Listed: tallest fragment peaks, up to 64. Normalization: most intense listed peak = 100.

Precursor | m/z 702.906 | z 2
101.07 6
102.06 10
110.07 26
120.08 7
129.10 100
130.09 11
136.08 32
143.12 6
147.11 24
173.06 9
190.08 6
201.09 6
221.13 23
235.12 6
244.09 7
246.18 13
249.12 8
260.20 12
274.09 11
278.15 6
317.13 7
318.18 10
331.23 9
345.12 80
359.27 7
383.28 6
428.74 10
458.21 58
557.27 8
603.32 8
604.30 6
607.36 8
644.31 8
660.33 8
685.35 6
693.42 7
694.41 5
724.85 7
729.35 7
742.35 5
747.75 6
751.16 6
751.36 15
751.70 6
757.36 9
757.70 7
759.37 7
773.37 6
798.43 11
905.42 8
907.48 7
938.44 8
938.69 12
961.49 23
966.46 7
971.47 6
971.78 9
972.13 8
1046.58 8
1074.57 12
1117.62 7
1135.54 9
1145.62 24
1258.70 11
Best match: RILPGSC(+71.04)YIALK
Reliability: 0.70
Could also be: another sequence or form, probability 0.30
Neutral mass: 1403.797 Da
Identified fragments:
* 129.10 = y1-H2O+
* 130.09 = y1-NH3+
* 136.08 = imm. Y
* 147.11 = y1+
* 260.20 = y2+
* 331.23 = y3+
* 383.28 = b3+
* 607.36 = b6-NH3+
* 798.43 = b7+
* 907.48 = y8-H2O+
* 961.49 = b8+
* 1046.58 = a9+
* 1074.57 = b9+
* 1117.62 = a10+
* 1145.62 = b10+
* 1258.70 = b11+

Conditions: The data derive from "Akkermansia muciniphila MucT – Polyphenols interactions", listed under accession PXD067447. The biological material was derived from Akkermansia muciniphila ATCC BAA-835. Sample details: strain: MucT (ATCC BAA-835); material: cells; medium: basal medium; treatment: vehicle control; time: 21 h. The digesting enzyme was trypsin. Note that the data were acquired on Orbitrap Exploris 480 with HCD fragmentation.